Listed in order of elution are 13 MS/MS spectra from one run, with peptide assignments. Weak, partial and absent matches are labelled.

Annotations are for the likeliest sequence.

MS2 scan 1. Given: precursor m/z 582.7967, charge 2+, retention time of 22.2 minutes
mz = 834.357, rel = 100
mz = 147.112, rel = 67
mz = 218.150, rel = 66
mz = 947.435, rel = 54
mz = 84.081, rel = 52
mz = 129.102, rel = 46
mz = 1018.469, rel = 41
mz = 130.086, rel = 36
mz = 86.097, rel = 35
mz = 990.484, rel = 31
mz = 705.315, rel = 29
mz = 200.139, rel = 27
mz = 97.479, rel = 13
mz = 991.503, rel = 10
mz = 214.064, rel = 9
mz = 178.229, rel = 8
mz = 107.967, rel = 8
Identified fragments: 147.112 [y1], 218.150 [y2], 705.315 [b7], 834.357 [b8], 947.435 [b9], 1018.469 [b10], 129.102 [y1-H2O], 130.086 [y1-NH3], 200.139 [y2-H2O], 990.484 [a10], 84.081 [imm K-NH3], 86.097 [imm L/I]
Candidates:
1) SSTTRGDEIAK (90%)
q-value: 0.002; From protein: Transcriptional activator of sulfur metabolism MET4 (MET4, P32389)

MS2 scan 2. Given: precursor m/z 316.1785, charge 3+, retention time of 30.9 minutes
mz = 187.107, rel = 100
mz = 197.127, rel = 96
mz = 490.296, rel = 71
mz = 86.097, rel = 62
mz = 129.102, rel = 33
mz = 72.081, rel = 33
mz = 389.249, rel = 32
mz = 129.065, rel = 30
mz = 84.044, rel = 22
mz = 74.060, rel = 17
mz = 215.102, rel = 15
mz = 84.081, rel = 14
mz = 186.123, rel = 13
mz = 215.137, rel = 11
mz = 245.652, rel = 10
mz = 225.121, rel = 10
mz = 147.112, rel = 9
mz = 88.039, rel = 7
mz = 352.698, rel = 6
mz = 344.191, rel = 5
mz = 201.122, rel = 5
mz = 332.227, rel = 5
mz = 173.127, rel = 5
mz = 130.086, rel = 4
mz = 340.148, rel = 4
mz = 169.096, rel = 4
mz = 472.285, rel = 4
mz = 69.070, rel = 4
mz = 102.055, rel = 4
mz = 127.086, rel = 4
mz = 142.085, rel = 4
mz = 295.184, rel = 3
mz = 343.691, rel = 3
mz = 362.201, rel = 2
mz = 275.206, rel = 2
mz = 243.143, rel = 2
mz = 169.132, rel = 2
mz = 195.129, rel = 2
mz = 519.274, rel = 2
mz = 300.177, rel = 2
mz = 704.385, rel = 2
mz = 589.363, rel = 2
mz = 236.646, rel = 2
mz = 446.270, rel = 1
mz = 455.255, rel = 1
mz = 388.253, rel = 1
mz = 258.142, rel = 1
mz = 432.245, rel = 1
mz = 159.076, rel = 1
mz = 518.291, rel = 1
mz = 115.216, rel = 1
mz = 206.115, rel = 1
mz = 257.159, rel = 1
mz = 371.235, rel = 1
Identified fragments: 147.112 [y1], 74.060 [y1++], 275.206 [y2], 332.227 [y3], 389.249 [y4], 195.129 [y4++], 490.296 [y5], 245.652 [y5++], 589.363 [y6], 295.184 [y6++], 197.127 [y6+++], 704.385 [y7], 352.698 [y7++], 129.102 [y1-H2O], 130.086 [y1-NH3], 371.235 [y4-H2O], 472.285 [y5-H2O], 236.646 [y5-H2O++], 343.691 [y7-H2O++], 225.121 [b2-H2O], 340.148 [b3-H2O], 102.055 [a1], 215.137 [a2], 159.076 [int(TG)], 173.127 [int(VT-CO)], 186.123 [int(GK)], 187.107 [int(DV-CO)], 201.122 [int(VT)], 215.102 [int(DV)], 243.143 [int(GGK)], 258.142 [int(VTG)], 344.191 [int(TGGK)], 72.081 [imm V], 84.044 [imm E-H2O], 84.081 [imm K-NH3], 86.097 [imm L/I], 88.039 [imm D]
Candidates:
1) EIDVTGGKK (99%)
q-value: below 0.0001; From protein: Small ribosomal subunit protein eS7B (RPS7B, P48164)

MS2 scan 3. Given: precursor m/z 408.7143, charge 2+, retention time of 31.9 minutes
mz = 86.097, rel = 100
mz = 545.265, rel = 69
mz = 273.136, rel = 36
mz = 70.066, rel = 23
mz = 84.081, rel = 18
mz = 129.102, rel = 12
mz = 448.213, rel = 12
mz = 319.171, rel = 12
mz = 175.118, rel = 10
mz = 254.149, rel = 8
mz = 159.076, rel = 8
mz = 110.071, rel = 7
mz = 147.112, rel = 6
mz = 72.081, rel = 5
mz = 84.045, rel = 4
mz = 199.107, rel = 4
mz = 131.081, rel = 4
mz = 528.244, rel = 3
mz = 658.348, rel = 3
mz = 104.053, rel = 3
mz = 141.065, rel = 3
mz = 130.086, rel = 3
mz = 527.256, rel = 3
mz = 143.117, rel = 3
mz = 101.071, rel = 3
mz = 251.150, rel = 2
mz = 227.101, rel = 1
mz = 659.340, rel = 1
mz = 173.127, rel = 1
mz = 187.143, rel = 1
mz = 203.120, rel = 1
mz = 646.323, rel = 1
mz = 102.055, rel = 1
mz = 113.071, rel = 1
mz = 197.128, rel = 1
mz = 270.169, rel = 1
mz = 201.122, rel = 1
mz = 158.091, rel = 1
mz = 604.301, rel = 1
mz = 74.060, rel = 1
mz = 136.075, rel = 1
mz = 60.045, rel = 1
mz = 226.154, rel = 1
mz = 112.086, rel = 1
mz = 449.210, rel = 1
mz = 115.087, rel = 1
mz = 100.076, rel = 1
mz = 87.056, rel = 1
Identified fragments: 175.118 [y1], 319.171 [y3], 448.213 [y4], 545.265 [y5], 273.136 [y5++], 658.348 [y6], 159.076 [b2], 158.091 [y1-NH3], 527.256 [y5-H2O], 528.244 [y5-NH3], 141.065 [b2-H2O], 254.149 [b3-H2O], 131.081 [a2], 173.127 [int(SL-CO)], 199.107 [int(PE-CO)], 201.122 [int(SL)], 227.101 [int(PE)], 60.045 [imm S], 70.066 [imm P], 84.045 [imm E-H2O], 86.097 [imm L/I], 102.055 [imm E], 112.086 [imm R-NH3]
Candidates:
1) ASLPEGSR (99%)
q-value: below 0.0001; From protein: Pentafunctional AROM polypeptide (ARO1, P08566)

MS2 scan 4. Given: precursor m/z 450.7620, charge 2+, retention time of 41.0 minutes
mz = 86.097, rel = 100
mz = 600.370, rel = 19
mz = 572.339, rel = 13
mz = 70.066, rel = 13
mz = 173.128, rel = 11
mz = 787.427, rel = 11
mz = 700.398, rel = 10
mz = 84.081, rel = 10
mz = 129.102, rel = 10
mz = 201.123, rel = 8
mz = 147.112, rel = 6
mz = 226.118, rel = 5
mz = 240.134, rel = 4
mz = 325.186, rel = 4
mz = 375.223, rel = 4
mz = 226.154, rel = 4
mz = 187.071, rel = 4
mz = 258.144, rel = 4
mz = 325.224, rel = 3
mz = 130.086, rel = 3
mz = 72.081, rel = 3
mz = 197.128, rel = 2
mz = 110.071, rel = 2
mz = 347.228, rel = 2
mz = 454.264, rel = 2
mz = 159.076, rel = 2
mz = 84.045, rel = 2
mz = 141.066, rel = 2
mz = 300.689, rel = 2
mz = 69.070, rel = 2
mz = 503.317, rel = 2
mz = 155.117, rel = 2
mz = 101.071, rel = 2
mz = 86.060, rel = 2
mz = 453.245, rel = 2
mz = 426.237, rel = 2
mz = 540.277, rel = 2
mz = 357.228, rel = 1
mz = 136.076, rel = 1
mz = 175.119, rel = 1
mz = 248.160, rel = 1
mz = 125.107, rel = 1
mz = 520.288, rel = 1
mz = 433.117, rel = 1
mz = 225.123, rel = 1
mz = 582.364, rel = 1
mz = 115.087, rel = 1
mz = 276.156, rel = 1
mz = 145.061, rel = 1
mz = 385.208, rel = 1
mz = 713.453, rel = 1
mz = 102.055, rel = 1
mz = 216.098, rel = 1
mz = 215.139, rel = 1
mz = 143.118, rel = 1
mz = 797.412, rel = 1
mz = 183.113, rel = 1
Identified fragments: 147.112 [y1], 248.160 [y2], 347.228 [y3], 572.339 [y5], 700.398 [y7], 787.427 [y8], 201.123 [b2], 258.144 [b3], 426.237 [b5], 129.102 [y1-H2O], 130.086 [y1-NH3], 183.113 [b2-H2O], 240.134 [b3-H2O], 173.128 [a2], 145.061 [int(SG)], 216.098 [int(SGA)], 226.118 [int(PQ)], 325.186 [int(PQV)], 70.066 [imm P], 72.081 [imm V], 84.045 [imm Q-NH3], 84.081 [imm K-NH3], 86.097 [imm L/I], 101.071 [imm Q]
Candidates:
1) LSGAPQVTK (99%)
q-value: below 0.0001; From protein: Pore membrane protein of 33 kDa (POM33, Q12164)
Likely interfering peptide: ADIPKVEK [z=2] - 187.071 [b2], 276.156 [y2], 375.223 [y3], 503.317 [y4], 600.370 [y5], 713.453 [y6]

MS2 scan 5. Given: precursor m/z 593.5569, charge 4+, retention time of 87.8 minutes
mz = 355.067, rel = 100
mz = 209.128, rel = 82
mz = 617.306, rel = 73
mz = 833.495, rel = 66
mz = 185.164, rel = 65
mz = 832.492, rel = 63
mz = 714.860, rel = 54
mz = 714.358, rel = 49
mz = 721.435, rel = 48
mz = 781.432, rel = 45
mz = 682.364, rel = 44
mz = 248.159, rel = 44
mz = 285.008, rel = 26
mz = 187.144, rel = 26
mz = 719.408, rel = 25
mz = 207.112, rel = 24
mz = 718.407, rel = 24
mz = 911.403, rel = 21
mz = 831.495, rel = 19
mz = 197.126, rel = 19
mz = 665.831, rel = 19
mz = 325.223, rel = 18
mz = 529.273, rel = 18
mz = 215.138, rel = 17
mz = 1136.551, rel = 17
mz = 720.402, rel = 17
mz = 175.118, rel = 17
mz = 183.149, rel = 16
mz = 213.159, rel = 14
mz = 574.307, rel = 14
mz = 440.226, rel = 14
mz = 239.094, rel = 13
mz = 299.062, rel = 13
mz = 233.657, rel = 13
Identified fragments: 248.159 [y2], 911.403 [y8], 1136.551 [y10], 617.306 [y11++], 665.831 [y12++], 714.358 [y13++], 682.364 [b6], 781.432 [b7], 440.226 [int(PGWV)], 714.860 [y13++ iso1]
Candidates:
1) NKPGWVVYPPPPKPSYNSDTK (90%)
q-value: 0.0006; From protein: AMP deaminase (AMD1, P15274)

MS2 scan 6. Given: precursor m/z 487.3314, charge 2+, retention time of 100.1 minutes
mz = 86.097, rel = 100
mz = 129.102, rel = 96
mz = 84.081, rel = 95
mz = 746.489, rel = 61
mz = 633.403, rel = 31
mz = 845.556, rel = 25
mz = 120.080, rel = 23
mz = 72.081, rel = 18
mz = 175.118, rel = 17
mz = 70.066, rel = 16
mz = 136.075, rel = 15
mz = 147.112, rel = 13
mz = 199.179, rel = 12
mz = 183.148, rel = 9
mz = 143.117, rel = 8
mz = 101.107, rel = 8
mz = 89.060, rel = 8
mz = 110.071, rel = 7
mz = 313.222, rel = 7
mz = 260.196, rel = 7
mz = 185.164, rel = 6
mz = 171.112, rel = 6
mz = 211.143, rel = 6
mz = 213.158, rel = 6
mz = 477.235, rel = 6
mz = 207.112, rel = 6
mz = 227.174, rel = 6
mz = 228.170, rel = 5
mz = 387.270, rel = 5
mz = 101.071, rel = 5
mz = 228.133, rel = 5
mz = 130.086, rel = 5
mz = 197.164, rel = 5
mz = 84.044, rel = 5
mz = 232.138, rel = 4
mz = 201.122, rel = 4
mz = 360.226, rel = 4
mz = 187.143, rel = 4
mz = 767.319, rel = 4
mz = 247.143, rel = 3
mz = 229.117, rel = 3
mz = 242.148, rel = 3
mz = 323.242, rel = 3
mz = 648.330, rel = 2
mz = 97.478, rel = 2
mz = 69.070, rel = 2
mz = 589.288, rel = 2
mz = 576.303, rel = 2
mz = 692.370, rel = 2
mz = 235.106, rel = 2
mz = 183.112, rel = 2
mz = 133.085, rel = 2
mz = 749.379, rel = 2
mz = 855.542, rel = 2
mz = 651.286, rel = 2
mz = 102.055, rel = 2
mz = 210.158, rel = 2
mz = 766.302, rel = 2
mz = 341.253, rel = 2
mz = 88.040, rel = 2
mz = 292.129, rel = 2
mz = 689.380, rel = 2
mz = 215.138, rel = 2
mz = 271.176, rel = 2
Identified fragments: 175.118 [y1], 387.270 [y3], 633.403 [y5], 746.489 [y6], 845.556 [y7], 228.170 [b2], 341.253 [b3], 271.176 [y2-NH3], 210.158 [b2-H2O], 211.143 [b2-NH3], 323.242 [b3-H2O], 101.107 [a1], 185.164 [int(VI-CO)], 213.158 [int(VI)], 247.143 [int(FV)], 360.226 [int(VIF)], 72.081 [imm V], 84.081 [imm K-NH3], 86.097 [imm L/I], 120.080 [imm F]
Candidates:
1) KVIFVVLR (99%)
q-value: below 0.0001; From protein: Asparagine--tRNA ligase, cytoplasmic (DED81, P38707)

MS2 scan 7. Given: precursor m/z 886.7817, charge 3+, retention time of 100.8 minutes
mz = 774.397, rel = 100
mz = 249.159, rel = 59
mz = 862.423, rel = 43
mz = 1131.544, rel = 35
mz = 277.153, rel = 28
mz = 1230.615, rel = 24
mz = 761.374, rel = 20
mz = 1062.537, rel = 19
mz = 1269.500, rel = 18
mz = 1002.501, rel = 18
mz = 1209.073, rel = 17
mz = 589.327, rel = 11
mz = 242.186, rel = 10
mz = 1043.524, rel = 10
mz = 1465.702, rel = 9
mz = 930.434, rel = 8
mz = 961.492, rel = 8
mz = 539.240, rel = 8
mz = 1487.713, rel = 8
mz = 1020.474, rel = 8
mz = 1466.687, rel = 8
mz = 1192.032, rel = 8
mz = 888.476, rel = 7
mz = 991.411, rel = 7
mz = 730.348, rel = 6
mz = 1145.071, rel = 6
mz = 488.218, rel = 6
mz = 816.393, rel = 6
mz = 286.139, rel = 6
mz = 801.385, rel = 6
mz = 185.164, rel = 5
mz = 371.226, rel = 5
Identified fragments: 774.397 [y8], 1002.501 [y10], 1131.544 [y11], 1230.615 [y12], 1487.713 [y14], 1209.073 [y22++], 242.186 [b2], 371.226 [b3], 730.348 [b6], 801.385 [b7], 930.434 [b8], 1043.524 [b9]
Candidates:
1) LKEETEAELKEQVEDIPSEGSVAK (90%)
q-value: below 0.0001; From protein: 25S rRNA (adenine(645)-N(1))-methyltransferase (RRP8, P38961)

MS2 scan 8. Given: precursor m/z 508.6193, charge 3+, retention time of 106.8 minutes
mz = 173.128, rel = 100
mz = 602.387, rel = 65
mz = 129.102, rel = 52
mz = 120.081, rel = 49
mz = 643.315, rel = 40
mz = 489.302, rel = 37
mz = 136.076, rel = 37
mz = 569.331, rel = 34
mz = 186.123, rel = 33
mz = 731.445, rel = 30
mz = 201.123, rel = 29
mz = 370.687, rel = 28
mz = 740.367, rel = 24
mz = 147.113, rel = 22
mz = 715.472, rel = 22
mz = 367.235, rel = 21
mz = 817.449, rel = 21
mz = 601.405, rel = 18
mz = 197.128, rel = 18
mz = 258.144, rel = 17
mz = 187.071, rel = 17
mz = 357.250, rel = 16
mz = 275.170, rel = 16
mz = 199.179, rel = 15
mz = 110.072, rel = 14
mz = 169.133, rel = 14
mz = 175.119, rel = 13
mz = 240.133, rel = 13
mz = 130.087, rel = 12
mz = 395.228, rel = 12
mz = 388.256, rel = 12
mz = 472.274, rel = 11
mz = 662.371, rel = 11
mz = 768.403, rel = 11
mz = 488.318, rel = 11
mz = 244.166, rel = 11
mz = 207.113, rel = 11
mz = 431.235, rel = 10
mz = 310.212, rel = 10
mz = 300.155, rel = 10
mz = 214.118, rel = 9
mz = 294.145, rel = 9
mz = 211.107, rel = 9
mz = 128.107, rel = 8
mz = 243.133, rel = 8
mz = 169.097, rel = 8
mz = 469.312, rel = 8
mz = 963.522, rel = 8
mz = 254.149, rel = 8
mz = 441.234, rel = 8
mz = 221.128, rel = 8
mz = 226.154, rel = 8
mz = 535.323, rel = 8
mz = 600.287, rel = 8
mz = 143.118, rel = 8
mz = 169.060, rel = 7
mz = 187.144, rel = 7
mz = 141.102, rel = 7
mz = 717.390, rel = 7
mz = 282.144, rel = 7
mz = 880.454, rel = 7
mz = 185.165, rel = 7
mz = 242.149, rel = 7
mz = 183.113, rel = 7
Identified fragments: 147.113 [y1], 388.256 [y3], 535.323 [y4], 731.445 [y6], 662.371 [y11++], 201.123 [b2], 129.102 [y1-H2O], 130.087 [y1-NH3], 183.113 [b2-H2O], 173.128 [a2], 120.081 [imm F]
Candidates:
1) TVTSFEKPVFQLK (85%)
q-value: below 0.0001; From protein: Nucleoporin NUP159 (NUP159, P40477)
Likely interfering peptide: EGLILTLQK [z=2] - 187.071 [b2], 275.170 [y2], 300.155 [b3], 489.302 [y4], 602.387 [y5], 715.472 [y6]

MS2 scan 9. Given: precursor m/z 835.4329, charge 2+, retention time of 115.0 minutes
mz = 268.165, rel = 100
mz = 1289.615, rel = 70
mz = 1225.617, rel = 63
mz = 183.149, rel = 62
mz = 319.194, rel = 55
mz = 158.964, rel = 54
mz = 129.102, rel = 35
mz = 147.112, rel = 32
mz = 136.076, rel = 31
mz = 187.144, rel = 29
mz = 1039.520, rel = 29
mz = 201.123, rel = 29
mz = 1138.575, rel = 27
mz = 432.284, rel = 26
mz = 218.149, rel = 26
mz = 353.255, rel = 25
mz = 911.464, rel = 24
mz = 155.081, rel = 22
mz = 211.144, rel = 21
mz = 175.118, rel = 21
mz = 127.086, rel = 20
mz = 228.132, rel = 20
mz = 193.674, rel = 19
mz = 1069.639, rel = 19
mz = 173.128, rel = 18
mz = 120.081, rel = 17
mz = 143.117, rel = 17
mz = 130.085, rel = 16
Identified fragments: 147.112 [y1], 218.149 [y2], 319.194 [y3], 432.284 [y4], 911.464 [y8], 1039.520 [y9], 1289.615 [y11], 268.165 [b3], 129.102 [y1-H2O], 130.085 [y1-NH3], 201.123 [y2-NH3], 1225.617 [y11-CH4SO], 143.117 [a2], 127.086 [int(GP-CO)], 155.081 [int(GP)], 183.149 [int(PL-CO)], 211.144 [int(PL)], 120.081 [imm F], 136.076 [imm Y]
Candidates:
1) LGPLSYQNM[+15.9949]AFITAK (99%)
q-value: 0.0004; From protein: Nucleoporin NUP85 (NUP85, P46673)

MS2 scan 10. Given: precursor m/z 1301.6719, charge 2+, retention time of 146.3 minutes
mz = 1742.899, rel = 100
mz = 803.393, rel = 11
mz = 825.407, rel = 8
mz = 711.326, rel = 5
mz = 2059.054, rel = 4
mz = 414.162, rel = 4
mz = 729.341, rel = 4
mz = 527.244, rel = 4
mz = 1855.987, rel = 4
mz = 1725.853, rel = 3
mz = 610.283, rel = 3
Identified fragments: 803.393 [y7], 1742.899 [y16], 1855.987 [y17], 1725.853 [y16-NH3], 414.162 [b4-H2O], 527.244 [b5-H2O], 729.341 [b7-H2O]
Candidates:
1) TNESITTIPSTSINNLIGQESNLR (60%)

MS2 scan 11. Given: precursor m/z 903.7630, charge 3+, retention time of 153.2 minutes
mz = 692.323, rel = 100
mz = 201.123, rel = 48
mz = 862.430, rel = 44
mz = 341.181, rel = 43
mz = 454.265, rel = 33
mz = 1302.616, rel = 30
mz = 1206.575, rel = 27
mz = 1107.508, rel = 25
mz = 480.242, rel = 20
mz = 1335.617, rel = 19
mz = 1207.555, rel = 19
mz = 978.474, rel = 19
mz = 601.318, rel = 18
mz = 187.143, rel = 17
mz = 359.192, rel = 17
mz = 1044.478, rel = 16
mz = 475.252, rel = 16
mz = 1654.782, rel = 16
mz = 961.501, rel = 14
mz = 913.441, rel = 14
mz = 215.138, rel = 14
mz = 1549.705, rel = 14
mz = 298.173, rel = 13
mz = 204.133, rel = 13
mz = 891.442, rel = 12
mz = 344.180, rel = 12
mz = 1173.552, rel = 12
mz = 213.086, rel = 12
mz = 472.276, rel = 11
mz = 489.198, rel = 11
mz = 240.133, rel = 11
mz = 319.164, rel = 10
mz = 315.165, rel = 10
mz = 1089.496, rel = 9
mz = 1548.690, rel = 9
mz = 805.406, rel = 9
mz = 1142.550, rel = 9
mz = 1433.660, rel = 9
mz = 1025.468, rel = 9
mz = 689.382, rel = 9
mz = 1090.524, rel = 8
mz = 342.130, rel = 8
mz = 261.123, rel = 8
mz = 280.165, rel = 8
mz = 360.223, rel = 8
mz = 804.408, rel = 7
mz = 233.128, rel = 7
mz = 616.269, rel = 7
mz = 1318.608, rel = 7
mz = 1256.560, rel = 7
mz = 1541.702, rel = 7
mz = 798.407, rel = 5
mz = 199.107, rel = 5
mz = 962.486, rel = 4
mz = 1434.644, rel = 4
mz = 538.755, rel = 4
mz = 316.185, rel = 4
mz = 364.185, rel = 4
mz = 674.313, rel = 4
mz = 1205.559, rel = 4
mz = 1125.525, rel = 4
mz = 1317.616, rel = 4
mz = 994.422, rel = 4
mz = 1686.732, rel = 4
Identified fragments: 204.133 [y2], 480.242 [y4], 692.323 [y6], 805.406 [y7], 862.430 [y8], 961.501 [y9], 1090.524 [y10], 1205.559 [y11], 1302.616 [y12], 1433.660 [y13], 1548.690 [y14], 1173.552 [y21++], 201.123 [b2], 364.185 [b3], 315.165 [y3-H2O], 674.313 [y6-H2O], 280.165 [int(PTV-H2O)], 298.173 [int(PTV)], 342.130 [int(PDE)], 475.252 [int(IYPT)], 489.198 [int(PDFE)], 1549.705 [y14 iso1]
Candidates:
1) SIYPTVYSLHDMPDEVGLPDFEGK (99%)
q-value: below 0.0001; From protein: SED5-binding protein 2 (SFB2, P53953)

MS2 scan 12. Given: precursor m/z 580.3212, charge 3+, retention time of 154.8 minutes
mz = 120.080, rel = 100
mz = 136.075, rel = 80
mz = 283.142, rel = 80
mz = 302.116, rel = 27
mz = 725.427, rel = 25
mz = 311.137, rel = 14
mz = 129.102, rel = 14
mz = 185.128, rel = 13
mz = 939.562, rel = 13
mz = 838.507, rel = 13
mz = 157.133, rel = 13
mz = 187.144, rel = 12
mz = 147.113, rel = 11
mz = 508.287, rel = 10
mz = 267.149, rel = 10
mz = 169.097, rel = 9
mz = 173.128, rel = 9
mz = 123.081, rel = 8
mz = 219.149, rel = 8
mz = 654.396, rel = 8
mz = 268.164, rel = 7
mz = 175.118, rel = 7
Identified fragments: 147.113 [y1], 654.396 [y6], 725.427 [y7], 838.507 [y8], 939.562 [y9], 311.137 [b2], 129.102 [y1-H2O], 283.142 [a2], 157.133 [int(LA-CO)], 185.128 [int(LA)], 120.080 [imm F], 136.075 [imm Y]
Candidates:
1) YFVATAFTLASHVIAK (90%)
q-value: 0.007; From protein: Ornithine decarboxylase (SPE1, P08432)

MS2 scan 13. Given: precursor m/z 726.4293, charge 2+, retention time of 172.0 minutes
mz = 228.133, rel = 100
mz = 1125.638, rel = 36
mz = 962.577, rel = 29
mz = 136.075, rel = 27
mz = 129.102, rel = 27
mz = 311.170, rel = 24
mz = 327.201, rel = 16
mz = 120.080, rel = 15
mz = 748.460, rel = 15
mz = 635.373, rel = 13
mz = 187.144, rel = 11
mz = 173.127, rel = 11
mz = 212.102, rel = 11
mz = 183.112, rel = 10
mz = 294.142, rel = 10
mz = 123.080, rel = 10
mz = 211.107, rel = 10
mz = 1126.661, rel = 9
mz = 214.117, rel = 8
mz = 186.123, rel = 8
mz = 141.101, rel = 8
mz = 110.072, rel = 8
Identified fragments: 635.373 [y5], 748.460 [y6], 962.577 [y8], 1125.638 [y9], 228.133 [b2], 327.201 [b3], 129.102 [y1-H2O], 211.107 [b2-NH3], 186.123 [int(NV-CO)], 214.117 [int(NV)], 120.080 [imm F], 136.075 [imm Y]
Candidates:
1) INVYTLIFEIVK (90%)
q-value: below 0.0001; From protein: Nucleoporin NUP157 (NUP157, P40064)

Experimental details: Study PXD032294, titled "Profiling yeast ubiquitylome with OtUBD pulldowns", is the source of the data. Organism(s): Saccharomyces cerevisiae. Conditions of this sample: material: whole cell lysate, affinity pulldown eluate; medium: YPD; time: mid-exponential phase. The proteins had been digested by trypsin. The experiment used Q Exactive as its mass spectrometer.